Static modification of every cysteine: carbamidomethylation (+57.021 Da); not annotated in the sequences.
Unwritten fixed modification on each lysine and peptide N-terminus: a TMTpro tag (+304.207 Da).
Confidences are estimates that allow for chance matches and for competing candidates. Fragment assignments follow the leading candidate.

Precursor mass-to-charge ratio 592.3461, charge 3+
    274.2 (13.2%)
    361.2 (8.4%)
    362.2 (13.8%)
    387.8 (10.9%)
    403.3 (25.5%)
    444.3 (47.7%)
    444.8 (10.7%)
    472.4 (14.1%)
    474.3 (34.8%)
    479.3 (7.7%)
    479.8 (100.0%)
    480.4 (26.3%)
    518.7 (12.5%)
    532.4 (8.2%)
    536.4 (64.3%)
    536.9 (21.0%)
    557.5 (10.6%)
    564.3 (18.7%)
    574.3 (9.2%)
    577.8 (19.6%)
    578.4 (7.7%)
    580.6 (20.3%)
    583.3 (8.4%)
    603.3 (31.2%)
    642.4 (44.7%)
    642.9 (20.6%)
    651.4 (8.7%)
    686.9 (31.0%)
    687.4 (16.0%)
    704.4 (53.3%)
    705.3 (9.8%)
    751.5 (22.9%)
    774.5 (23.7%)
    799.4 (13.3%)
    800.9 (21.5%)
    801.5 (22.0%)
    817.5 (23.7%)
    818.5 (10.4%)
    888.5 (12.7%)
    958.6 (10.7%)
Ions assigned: 274.2 y2 +VR; 403.3 y3 +E; 474.3 y4 +A; 603.3 y5 +E; 704.4 y6 +T; 817.5 y7 +L; 888.5 y8 +A; 444.8 y8²⁺; 532.4 b2 +QV; 774.5 b4 +LE; 958.6 b6 +LA; 479.8 b6²⁺; 536.4 b7²⁺ +L; 651.4 b9²⁺ +TE; 686.9 b10²⁺ +A; 751.5 b11²⁺ +E; 800.9 b12²⁺ +V; 799.4 y7-H2O; 577.8 b8-H2O²⁺; 642.4 b9-H2O²⁺; 705.3 y6 iso1; 818.5 y7 iso1
Peptide call: QVLELALTEAEVR
Estimated probability: 99%
Mods: only the fixed ones; Formula: C72[13C]7H136N18[15N]2O25; Calculated monoisotopic mass: 1774.0161 Da; Precursor error: +0.2 ppm; Bond coverage: 10 of 12; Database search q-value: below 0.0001; Protein: Lon protease (lon, A0A291QFG1); Protein's organism: Streptomyces formicae; Measured neutral mass: 1774.016 Da; Residues whose order the peaks leave open: Q1-V2, L3-E4

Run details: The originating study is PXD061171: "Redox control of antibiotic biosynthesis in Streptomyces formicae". The sample comes from Streptomyces formicae. Experimental condition: material: whole-cell biomass; medium: SFM agar; time: 5 days growth. The sample was digested using trypsin. Acquisition details: instrument Orbitrap Eclipse, fragmentation CID. Fragments were measured at unit resolution, so match them within 0.5 m/z.